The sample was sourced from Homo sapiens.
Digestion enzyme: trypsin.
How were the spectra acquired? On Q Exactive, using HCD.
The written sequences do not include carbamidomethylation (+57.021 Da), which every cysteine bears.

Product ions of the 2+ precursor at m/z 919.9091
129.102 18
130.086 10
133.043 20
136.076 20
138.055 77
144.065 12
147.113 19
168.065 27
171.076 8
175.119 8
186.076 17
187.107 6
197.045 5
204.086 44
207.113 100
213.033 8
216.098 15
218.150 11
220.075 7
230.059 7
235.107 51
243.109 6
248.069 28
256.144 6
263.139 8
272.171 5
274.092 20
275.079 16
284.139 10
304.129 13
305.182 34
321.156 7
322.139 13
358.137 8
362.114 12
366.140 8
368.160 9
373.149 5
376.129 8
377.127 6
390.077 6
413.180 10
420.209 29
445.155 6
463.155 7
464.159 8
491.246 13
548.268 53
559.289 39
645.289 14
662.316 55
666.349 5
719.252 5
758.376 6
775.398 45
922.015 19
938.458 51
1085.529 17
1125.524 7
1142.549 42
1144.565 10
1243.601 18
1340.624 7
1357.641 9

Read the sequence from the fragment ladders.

Precursor: m/z 919.9091; charge: 2+; neutral mass: 1837.804 Da.

y fragments, read from the C-terminus, starting with one water and one proton (19.018):
y1 147.113: +128.095 = K
y2 218.150: +71.037 = A
y3 305.182: +87.032 = S
y4 420.209: +115.027 = D
y5 491.246: +71.037 = A
y6 548.268: +57.022 = G
y7 662.316: +114.048 = N
y8 775.398: +113.082 = L/I
y9 938.458: +163.060 = Y
y10 1085.529: +147.071 = F
y11 1142.549: +57.020 = G
y12 1243.601: +101.052 = T
y13 1357.641: +114.040 = N
Between the last y ion and the whole peptide (MH+): 481.17 = residues not identified by this step

b series | from N-terminus | start H+ (1.007):
b2 235.107: +234.100 = a gap, perhaps A + Y, or F + S, or H + P
b3 322.139: +87.032 = S

Given the precursor mass, the b ion at 322.139 and the y ion at 1357.641 break bonds that are 160.04 apart: C(+57.02)

What the steps support is <234.100>SCNTGFYLNGADSAK; they leave the rest open. L is written for L/I.

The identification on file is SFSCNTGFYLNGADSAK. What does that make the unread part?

Gap 234.100 -> SF (234.100)
Whole peptide: calculated 1837.794 Da, measured 1837.804.

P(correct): 0.99
What each peak is: 147.113 is y1; 218.150 is y2; 305.182 is y3; 420.209 is y4; 491.246 is y5; 548.268 is y6; 662.316 is y7; 775.398 is y8; 938.458 is y9; 1085.529 is y10; 1142.549 is y11; 1243.601 is y12; 1357.641 is y13; 235.107 is b2; 322.139 is b3; 129.102 is y1-H2O; 130.086 is y1-NH3; 645.289 is y7-NH3; 758.376 is y8-NH3; 1125.524 is y11-NH3; 1340.624 is y13-NH3; 304.129 is b3-H2O; 464.159 is b4-H2O; 207.113 is a2; 216.098 is int(NT); 220.075 is int(SC-CO); 230.059 is int(SC-H2O); 243.109 is int(NGA); 248.069 is int(SC); 275.079 is int(CN); 358.137 is int(NGAD); 362.114 is int(SCN); 368.160 is int(GFY); 376.129 is int(CNT); 133.043 is Imm-C(cam); 136.076 is Imm-Y